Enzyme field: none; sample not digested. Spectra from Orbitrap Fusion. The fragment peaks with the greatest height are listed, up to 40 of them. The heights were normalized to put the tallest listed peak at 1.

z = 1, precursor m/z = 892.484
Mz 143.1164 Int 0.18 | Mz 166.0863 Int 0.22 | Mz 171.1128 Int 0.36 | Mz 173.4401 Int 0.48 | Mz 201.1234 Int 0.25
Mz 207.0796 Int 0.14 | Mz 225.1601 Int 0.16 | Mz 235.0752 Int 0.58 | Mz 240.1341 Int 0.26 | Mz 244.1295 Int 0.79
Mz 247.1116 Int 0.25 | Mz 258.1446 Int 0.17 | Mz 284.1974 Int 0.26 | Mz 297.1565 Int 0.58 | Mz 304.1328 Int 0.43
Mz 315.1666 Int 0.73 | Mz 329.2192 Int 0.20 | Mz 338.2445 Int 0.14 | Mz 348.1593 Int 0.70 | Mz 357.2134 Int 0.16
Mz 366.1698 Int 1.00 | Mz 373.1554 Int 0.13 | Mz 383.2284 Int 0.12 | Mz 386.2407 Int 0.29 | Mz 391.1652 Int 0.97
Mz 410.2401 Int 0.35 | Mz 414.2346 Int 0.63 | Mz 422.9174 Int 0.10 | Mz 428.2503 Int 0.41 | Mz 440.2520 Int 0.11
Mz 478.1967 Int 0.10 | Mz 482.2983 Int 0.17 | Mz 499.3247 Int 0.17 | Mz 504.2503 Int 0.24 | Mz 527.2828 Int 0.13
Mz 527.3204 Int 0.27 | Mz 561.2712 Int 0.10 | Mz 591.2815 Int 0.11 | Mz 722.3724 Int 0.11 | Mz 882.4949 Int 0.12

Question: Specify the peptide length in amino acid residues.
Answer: Length: 9 residues.

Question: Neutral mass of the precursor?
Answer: Subtract 1.00728 from the m/z and multiply the result by 1: 891.477 Da.

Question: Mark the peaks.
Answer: 366.1698 (y(3) +M[+15.9949]SL), 722.3724 (y(7)), 171.1128 (b(2) +AV), 284.1974 (b(3) +I), 428.2503 (b(5) +SG), 527.3204 (b(6) +V), 201.1234 (y(2)-H2O), 348.1593 (y(3)-H2O), 504.2503 (y(5)-H2O), 591.2815 (y(6)-H2O), 410.2401 (b(5)-H2O), 143.1164 (a(2)), 499.3247 (a(6)), 240.1341 (int(ISG-H2O)), 244.1295 (int(SGV)), 258.1446 (int(ISG)), 304.1328 (int(GVM[+15.9949])), 357.2134 (int(VISG)), 391.1652 (int(SGVM[+15.9949]))

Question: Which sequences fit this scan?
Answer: AVISGVM[+15.9949]SL 0.99

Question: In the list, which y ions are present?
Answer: y3 and y7.